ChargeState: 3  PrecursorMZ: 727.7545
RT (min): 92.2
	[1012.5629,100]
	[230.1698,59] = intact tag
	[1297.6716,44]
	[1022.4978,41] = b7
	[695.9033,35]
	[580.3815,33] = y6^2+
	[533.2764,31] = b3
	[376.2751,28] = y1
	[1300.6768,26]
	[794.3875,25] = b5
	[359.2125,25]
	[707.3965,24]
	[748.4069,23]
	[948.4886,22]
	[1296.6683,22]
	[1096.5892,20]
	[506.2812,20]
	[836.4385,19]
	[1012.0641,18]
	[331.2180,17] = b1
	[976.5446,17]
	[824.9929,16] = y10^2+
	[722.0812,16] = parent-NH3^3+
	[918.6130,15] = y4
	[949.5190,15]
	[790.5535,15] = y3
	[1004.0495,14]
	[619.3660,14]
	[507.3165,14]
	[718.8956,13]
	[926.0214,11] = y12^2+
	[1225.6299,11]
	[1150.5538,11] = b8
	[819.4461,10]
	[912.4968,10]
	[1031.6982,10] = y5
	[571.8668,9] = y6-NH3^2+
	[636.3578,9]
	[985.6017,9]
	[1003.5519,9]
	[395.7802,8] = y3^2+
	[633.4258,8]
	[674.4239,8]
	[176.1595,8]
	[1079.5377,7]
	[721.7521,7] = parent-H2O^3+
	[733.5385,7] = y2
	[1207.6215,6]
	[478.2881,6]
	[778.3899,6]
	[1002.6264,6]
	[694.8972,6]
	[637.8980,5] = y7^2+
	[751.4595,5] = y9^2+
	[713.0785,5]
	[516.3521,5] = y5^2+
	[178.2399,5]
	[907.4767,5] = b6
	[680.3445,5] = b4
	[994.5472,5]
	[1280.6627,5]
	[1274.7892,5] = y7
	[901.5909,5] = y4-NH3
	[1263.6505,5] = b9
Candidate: (+229.16)-TSDFNLDQLQGK(+229.16)K(+229.16) - secure, 99%
Formula: C88[13C]12H164N21[15N]3O29 | Precursor mass error: +0.3 ppm | Source protein: Serotransferrin (TF, A0ABI7XZV6) | Protein's organism: Felis catus | Precursor neutral mass: 2180.242 Da | Order taken from the database: S2-D3

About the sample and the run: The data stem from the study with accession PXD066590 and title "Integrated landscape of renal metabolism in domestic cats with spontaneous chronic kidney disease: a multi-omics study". Organism: Felis catus. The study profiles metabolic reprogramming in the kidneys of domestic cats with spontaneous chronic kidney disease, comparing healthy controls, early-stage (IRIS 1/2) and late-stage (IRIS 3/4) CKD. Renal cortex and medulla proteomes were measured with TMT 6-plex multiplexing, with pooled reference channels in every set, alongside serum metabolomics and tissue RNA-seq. Experimental condition: material: kidney medulla. The proteins had been digested by trypsin. Instrument | Orbitrap Fusion Lumos.